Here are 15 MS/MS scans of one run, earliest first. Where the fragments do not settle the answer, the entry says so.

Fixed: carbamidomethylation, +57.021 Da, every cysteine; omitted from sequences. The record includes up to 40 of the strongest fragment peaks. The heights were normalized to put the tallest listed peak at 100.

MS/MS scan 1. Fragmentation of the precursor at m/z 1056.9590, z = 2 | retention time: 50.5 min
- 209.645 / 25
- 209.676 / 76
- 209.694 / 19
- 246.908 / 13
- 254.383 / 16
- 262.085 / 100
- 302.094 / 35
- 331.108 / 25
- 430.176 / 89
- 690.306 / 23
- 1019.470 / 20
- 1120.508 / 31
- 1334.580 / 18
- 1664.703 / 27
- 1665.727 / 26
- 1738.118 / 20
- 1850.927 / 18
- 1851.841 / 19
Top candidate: NM(+15.99)SVSENDVTTEVNDQADK as its M+1 isotope
ID confidence: probable, 90%
Chemical formula: C82H134N24O39S
Peak assignments: b2 = 262.085 | b4-18 = 430.176 | y10 = 1120.508 | y15 = 1664.703 | b3-18 = 331.108 | y6 = 690.306 | y9 = 1019.470 | y12 = 1334.580

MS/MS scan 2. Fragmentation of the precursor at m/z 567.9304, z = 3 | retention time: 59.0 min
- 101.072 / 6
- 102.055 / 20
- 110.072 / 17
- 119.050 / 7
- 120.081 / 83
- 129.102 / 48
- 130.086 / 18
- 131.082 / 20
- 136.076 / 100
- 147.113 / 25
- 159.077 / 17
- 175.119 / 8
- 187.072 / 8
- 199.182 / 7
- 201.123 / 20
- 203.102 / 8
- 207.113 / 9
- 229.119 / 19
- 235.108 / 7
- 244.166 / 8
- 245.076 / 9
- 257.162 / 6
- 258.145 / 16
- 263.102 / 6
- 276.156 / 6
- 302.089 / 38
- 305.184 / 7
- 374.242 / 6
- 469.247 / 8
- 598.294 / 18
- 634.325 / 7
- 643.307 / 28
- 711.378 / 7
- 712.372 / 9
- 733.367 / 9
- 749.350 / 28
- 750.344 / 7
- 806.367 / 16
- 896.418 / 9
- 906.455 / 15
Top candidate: KQEQQ(+0.98)YFDEMVQK
ID confidence: possible, 45%
Other contenders: KQEQ(+0.98)QYFDEMVQK [possible, 40%]; KQ(+0.98)EQQYFDEMVQK [unlikely, 15%]
Too few site-determining ions to place the modification firmly.
Peak assignments (best match): Imm-Y = 136.076 | b2-18(2+) = 120.081 | y1-18 = 129.102 | y6 = 749.350 | b5 = 643.307 | y1 = 147.113 | Imm-E = 102.055 | y1-17 = 130.086 | b6 = 806.367 | y2-17 = 258.145 | y7 = 896.418 | DE internal = 245.076 | FD-28 internal = 235.108 | y5 = 634.325 | b2 = 257.162 | FD internal = 263.102 | y3 = 374.242 | Imm-Q = 101.072

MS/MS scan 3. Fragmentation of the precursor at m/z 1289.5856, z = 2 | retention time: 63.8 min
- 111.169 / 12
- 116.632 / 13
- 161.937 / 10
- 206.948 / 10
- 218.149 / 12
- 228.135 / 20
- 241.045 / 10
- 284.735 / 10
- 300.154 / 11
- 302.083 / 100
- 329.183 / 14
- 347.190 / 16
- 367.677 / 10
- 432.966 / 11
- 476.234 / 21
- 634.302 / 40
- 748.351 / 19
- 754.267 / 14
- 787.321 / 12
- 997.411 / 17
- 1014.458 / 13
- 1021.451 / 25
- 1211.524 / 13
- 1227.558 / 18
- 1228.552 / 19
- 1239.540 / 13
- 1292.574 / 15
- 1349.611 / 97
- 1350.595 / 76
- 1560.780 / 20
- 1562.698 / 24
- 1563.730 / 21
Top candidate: VQGDNSEGNLNVGGDVCLNSAEEAK as its M+2 isotope
ID confidence: probable, 90%
Chemical formula: C102H166N32O44S
Peak assignments: y13 = 1349.611 | y6 = 634.302 | y9 = 1021.451 | y15 = 1562.698 | y4 = 476.234 | b2 = 228.135 | b12 iso1 = 1228.552 | y7 = 748.351 | b12 = 1227.558 | b10-17 = 997.411 | y3 = 347.190 | y12 = 1292.574 | y3-18 = 329.183 | b10 = 1014.458 | b8 = 787.321 | y2 = 218.149

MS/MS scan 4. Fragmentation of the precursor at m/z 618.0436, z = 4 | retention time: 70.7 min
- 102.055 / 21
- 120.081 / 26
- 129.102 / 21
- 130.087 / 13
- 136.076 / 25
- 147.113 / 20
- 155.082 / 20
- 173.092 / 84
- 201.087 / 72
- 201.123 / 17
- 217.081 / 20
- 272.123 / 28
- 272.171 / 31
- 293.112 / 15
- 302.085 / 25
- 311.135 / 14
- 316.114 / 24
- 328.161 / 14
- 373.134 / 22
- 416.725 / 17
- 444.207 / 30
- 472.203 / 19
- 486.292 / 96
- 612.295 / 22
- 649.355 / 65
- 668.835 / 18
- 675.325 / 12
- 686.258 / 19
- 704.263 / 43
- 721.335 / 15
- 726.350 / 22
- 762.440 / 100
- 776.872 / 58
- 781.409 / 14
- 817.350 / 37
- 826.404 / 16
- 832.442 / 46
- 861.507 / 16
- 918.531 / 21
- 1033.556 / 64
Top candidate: QAQCTDIVTDLDFEPHHNTVK as its M+1 isotope
ID confidence: probable, 90%
Chemical formula: C105H162N30O37S
Peak assignments: y13(2+) = 776.872 | y7 = 832.442 | b6 = 704.263 | b7 = 817.350 | Imm-F = 120.081 | y12(2+) = 726.350 | y10(2+) = 612.295 | y1-18 = 129.102 | Imm-E = 102.055 | y1 = 147.113 | b6-18 = 686.258 | y11(2+) = 668.835 | y7(2+) = 416.725 | y14(2+) = 826.404 | b3-17 = 311.135 | b3 = 328.161 | y1-17 = 130.087

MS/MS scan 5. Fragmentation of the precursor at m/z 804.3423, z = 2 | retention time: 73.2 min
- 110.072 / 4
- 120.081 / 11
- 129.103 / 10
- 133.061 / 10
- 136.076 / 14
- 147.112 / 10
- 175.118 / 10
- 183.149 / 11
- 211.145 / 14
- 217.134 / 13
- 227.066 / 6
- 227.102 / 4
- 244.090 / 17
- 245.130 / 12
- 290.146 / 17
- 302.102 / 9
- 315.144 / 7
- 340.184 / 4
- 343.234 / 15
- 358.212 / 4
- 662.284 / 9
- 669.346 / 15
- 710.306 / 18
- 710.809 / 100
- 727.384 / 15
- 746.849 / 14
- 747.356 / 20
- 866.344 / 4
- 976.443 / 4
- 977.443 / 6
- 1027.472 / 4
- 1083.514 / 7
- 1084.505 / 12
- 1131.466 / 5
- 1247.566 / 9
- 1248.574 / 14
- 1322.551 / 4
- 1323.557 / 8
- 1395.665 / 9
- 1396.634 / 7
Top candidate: GEPPEMVMCIGDDR as its M+2 isotope
ID confidence: probable, 85%
Chemical formula: C64H104N18O24S3
Peak assignments: y12(2+) iso1 = 710.809 | y12(2+) = 710.306 | y2 = 290.146 | y1 = 175.118 | y11 iso1 = 1323.557 | y7 = 866.344 | y11 = 1322.551

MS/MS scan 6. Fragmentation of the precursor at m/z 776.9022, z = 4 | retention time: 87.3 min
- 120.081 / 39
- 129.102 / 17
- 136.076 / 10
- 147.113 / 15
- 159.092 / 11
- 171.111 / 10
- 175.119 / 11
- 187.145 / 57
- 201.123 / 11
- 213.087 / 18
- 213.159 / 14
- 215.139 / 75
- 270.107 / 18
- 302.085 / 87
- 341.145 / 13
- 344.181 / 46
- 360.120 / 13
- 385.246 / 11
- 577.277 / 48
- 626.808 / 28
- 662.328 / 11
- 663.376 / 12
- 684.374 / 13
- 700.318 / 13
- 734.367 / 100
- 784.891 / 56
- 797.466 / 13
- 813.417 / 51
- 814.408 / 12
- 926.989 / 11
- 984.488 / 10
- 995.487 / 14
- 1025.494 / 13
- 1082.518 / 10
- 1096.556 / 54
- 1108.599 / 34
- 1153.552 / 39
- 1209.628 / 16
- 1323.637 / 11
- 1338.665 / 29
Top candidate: VRGEEEIPDGAVAVLTPDM(+15.99)PDVLSHVSVR as its M+1 isotope
ID confidence: probable, 90%
Chemical formula: C133H219N37O46S
Peak assignments: y13(2+) = 734.367 | LT internal = 215.139 | LT-28 internal = 187.145 | y14(2+) = 784.891 | b7 = 813.417 | b11(2+) = 577.277 | b2-17(2+) = 120.081 | b11 = 1153.552 | y10 = 1108.599 | b12(2+) = 626.808 | PDG internal = 270.107 | PD internal = 213.087 | VL internal = 213.159 | y6 = 684.374 | y7 = 797.466 | PDM(+15.99) internal = 360.120 | b9 = 1025.494 | b6 = 700.318 | PDGA internal = 341.145 | b13 = 1323.637 | y1 = 175.119 | LS internal = 201.123 | AVLT internal = 385.246 | b13(2+) = 662.328 | AV internal = 171.111 | b10 = 1082.518

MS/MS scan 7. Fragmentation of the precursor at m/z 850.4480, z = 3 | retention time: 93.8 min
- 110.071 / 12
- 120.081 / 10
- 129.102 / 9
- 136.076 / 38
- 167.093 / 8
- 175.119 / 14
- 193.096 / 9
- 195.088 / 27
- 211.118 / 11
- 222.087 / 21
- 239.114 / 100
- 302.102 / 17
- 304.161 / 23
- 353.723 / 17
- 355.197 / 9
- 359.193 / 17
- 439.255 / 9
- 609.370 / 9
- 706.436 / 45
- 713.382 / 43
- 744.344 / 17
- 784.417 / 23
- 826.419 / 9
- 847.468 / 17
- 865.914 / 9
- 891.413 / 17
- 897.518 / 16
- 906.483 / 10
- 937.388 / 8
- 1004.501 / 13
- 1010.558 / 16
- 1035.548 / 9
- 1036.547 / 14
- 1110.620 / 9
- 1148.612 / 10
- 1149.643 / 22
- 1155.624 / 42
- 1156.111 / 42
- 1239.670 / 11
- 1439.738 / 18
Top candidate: THPDLLVAYVAEDNLLAPEKPDK as its M+1 isotope
ID confidence: probable, 90%
Chemical formula: C115H182N28O37
Peak assignments: b2 = 239.114 | y6 = 713.382 | y21(2+) = 1155.624 | Imm-Y = 136.076 | y7 = 784.417 | y13 = 1439.738 | y3 = 359.193 | b8 = 847.468 | Imm-H = 110.071 | a2 = 211.118 | y11 = 1239.670 | y1-18 = 129.102 | PDLL internal = 439.255 | b15(2+) = 826.419 | PEK internal = 355.197

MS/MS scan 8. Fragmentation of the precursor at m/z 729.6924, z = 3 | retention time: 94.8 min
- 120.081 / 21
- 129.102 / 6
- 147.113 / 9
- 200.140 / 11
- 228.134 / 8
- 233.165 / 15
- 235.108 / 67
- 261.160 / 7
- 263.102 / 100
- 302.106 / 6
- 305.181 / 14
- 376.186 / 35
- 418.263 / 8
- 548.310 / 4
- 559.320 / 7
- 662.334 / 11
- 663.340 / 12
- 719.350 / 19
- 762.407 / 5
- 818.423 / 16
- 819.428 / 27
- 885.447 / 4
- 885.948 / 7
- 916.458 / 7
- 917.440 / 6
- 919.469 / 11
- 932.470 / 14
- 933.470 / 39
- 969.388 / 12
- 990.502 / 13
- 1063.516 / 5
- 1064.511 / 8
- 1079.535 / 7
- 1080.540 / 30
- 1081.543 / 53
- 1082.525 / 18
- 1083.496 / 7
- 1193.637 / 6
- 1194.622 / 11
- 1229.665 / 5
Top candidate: GHGTSEVDGELLATVCGVVER as its M+2 isotope
ID confidence: probable, 90%
Chemical formula: C90H149N27O34S
Peak assignments: y7 iso1 = 819.428 | y6 = 719.350 | y7 = 818.423 | y9 = 990.502 | b10 = 969.388 | y8 = 919.469 | y20(2+) = 1064.511 | y5 = 559.320

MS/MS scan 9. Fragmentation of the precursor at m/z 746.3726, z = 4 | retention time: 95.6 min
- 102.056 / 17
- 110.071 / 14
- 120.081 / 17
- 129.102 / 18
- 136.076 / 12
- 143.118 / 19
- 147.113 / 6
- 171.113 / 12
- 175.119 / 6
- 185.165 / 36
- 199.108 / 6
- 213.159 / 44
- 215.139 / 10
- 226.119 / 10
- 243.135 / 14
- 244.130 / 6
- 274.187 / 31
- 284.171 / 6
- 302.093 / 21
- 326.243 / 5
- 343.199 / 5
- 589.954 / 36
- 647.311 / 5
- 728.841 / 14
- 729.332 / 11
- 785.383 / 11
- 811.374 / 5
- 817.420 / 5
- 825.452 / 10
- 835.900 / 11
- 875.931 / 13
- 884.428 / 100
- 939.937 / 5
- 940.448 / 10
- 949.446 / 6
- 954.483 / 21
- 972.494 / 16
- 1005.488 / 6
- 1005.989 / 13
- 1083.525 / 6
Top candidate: VLLTASGNSELEPTLCNVEHAVYEAHK as its M+1 isotope
ID confidence: confident, 98%
Chemical formula: C129H205N35O44S
Peak assignments: y15(2+) = 884.428 | b2 = 213.159 | a2 = 185.165 | y15(3+) = 589.954 | y8 = 954.483 | AV-28 internal = 143.118 | y1-18 = 129.102 | Imm-E = 102.056 | b10 = 972.494 | Imm-H = 110.071 | EL internal = 243.135 | y12(2+) = 728.841 | y17(2+) iso1 = 1005.989 | Imm-Y = 136.076 | AV internal = 171.113 | y14(2+) = 835.900 | y13(2+) = 785.383 | b9-18 = 825.452 | y16-17(2+) = 940.448 | LT internal = 215.139 | y17(2+) = 1005.488 | y9 = 1083.525 | y2 = 284.171 | y1 = 147.113 | PT internal = 199.108 | y7 = 817.420 | y5 = 647.311 | b3 = 326.243 | y16-18(2+) = 939.937

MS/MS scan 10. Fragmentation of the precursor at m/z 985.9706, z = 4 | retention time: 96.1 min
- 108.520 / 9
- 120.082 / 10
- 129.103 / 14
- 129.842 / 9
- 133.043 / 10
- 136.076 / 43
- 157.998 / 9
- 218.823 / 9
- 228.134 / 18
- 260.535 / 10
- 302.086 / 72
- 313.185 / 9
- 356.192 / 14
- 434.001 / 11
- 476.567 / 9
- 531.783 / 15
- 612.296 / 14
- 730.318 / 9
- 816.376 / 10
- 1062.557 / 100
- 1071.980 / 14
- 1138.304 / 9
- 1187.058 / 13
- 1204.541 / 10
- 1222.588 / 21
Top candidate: VQQLCDAAN(+0.98)QEVDEADKVQIANYLCPGNYAVSGGLK as its M+2 isotope
ID confidence: unlikely, 35%
Other contenders: VQQLCDAANQ(+0.98)EVDEADKVQIANYLCPGNYAVSGGLK as its M+2 isotope [unlikely, 10%]; VQQLCDAANQEVDEADKVQ(+0.98)IANYLCPGNYAVSGGLK as its M+2 isotope [unlikely, 5%]; VQQLCDAANQEVDEADKVQIAN(+0.98)YLCPGNYAVSGGLK as its M+2 isotope [unlikely, 5%]
Peak assignments (best match): y11 = 1062.557 | Imm-Y = 136.076 | y12 = 1222.588 | b2 = 228.134 | y11(2+) = 531.783 | b3 = 356.192 | y1-18 = 129.103 | b19(2+) = 1071.980 | Imm-C(cam) = 133.043 | QIA internal = 313.185

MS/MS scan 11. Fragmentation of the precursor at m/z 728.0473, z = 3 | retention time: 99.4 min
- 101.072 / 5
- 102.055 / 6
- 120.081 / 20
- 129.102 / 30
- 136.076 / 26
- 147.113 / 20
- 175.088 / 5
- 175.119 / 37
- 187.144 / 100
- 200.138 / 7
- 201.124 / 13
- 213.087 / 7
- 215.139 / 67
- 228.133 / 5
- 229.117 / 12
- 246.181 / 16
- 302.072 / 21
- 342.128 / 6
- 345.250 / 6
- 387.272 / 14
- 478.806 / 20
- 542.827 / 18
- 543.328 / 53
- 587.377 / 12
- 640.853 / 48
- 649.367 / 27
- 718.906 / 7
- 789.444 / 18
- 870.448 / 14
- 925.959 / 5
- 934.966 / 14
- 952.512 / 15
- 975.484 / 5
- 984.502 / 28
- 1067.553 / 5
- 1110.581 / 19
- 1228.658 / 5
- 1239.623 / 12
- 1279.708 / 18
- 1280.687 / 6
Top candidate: TLVESGKDIESAYW(+15.99)ELVVK
ID confidence: probable, 90%
Chemical formula: C99H156N22O33
Peak assignments: a2 = 187.144 | b2 = 215.139 | y1-18 = 129.102 | y17(2+) = 984.502 | Imm-Y = 136.076 | y1 = 147.113 | y9 = 1110.581 | y6 = 789.444 | y2 = 246.181 | y7 = 952.512 | y16(2+) = 934.966 | y15(2+) = 870.448 | VE-28 internal = 201.124 | y10 = 1239.623 | VE internal = 229.117 | y5 = 587.377 | Imm-E = 102.055 | y3 = 345.250 | y16-18(2+) = 925.959

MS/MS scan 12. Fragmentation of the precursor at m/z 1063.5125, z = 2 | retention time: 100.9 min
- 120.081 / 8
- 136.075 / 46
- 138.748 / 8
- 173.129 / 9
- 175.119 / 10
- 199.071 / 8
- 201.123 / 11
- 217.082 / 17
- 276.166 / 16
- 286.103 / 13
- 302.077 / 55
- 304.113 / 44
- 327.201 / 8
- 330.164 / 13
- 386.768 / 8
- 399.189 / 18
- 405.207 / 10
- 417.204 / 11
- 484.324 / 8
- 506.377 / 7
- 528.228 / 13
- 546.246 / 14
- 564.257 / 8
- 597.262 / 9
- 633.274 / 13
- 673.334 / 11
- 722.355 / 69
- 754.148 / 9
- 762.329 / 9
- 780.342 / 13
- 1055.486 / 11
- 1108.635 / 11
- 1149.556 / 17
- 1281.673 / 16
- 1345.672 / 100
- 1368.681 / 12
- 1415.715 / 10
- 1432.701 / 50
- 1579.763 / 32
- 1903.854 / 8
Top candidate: SESLEFSPVENAIGM(+15.99)IETR as its M+1 isotope
ID confidence: confident, 99%
Chemical formula: C90H145N23O34S
Peak assignments: y12 = 1345.672 | y6 = 722.355 | y13 = 1432.701 | b3 = 304.113 | y14 = 1579.763 | b4-18 = 399.189 | y10 = 1149.556 | b2 = 217.082 | y2 = 276.166 | y12-64 = 1281.673 | b5 = 546.246 | b7 = 780.342 | b3-18 = 286.103 | b5-18 = 528.228 | ESL internal = 330.164 | SL internal = 201.123 | y12(2+) = 673.334 | b4 = 417.204 | y3 = 405.207 | y1 = 175.119 | SL-28 internal = 173.129 | b7-18 = 762.329 | Imm-F = 120.081 | b2-18 = 199.071

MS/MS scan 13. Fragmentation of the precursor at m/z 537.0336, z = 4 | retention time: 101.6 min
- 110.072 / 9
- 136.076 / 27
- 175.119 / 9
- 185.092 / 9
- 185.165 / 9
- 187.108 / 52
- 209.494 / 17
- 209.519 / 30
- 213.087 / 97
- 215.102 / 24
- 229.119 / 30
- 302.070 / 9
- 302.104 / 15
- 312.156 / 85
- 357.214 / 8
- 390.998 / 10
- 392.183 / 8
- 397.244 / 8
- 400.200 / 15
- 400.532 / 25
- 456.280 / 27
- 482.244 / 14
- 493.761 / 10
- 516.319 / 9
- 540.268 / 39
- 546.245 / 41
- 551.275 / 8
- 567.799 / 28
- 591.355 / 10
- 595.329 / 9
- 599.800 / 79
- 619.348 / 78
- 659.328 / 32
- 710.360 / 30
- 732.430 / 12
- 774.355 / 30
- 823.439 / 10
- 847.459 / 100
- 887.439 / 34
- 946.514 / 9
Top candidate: KLDVYIDVPDVIDISHM(+15.99)R as its M+1 isotope
ID confidence: confident, 98%
Chemical formula: C95H154N24O30S
Peak assignments: b7 = 847.459 | PD internal = 213.087 | DVP internal = 312.156 | y10(2+) = 599.800 | b5 = 619.348 | DV-28 internal = 187.108 | y4 = 546.245 | PDVID internal = 540.268 | y7 = 887.439 | y5 = 659.328 | LD internal = 229.119 | y6-64 = 710.360 | y6 = 774.355 | y10-64(2+) = 567.799 | Imm-Y = 136.076 | b4 = 456.280 | y10(3+) iso1 = 400.532 | DV internal = 215.102 | y10(3+) = 400.200 | y4-64 = 482.244 | b6 = 732.430 | y8(2+) = 493.761 | y7-64 = 823.439 | y5-64 = 595.329 | b8 = 946.514 | Imm-H = 110.072 | y1 = 175.119 | PD-28 internal = 185.092 | b3 = 357.214 | y9(2+) = 551.275 | YID internal = 392.183

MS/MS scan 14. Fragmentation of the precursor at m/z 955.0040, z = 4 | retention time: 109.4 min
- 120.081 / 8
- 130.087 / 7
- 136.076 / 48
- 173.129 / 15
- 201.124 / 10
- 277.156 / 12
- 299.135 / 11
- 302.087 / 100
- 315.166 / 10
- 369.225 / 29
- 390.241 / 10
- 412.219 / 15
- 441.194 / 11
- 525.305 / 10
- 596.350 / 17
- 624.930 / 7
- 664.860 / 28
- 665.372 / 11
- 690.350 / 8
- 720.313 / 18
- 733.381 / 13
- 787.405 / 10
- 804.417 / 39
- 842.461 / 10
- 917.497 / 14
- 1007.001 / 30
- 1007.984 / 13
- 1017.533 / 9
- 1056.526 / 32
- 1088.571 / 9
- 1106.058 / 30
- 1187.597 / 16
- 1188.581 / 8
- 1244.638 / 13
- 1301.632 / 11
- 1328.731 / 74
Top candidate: VHTSNWIAEINHGLPVEDVVYLPSGGLIATAGGNSVK as its M+2 isotope
ID confidence: possible, 60%
Peak assignments: Imm-Y = 136.076 | y9 = 804.417 | b19(2+) = 1056.526 | b18(2+) = 1007.001 | b20(2+) = 1106.058 | y15(2+) = 664.860 | b21(2+) = 1187.597 | PSGGL internal = 412.219 | y10 = 917.497 | y8 = 733.381 | YL internal = 277.156 | PVED internal = 441.194 | PSGG internal = 299.135 | SGGL internal = 315.166 | PSGGLI internal = 525.305 | y1-17 = 130.087

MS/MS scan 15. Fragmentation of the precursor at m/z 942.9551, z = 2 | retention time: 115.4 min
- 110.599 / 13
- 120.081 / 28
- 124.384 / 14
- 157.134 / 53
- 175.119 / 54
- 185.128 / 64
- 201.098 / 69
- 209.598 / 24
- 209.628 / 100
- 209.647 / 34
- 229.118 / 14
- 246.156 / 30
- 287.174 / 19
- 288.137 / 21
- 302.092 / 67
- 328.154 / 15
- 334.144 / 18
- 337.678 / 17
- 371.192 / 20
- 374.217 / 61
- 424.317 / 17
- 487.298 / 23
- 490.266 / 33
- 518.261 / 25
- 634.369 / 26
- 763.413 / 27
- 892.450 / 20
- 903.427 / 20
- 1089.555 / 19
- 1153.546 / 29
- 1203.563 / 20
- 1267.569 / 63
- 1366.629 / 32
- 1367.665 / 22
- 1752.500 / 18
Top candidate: AIEGFVNNM(+15.99)EEFLQAR as its M+1 isotope
ID confidence: confident, 99%
Chemical formula: C82H126N22O27S
Peak assignments: b2 = 185.128 | y10 = 1267.569 | y3 = 374.217 | y1 = 175.119 | a2 = 157.134 | a5 = 490.266 | y11 = 1366.629 | y2 = 246.156 | Imm-F = 120.081 | y6 = 763.413 | y5 = 634.369 | b5 = 518.261 | y4 = 487.298 | y7 = 892.450 | b4 = 371.192

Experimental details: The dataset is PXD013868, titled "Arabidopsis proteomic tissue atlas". The sample under study is from Arabidopsis thaliana. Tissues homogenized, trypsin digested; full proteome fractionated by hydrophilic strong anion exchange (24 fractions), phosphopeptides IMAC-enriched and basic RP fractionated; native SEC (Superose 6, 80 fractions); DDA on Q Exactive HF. Conditions of this sample: strain: Columbia-0; genotype: wild type. Enzyme: trypsin. The instrument was Q Exactive HF, and the fragmentation method was HCD.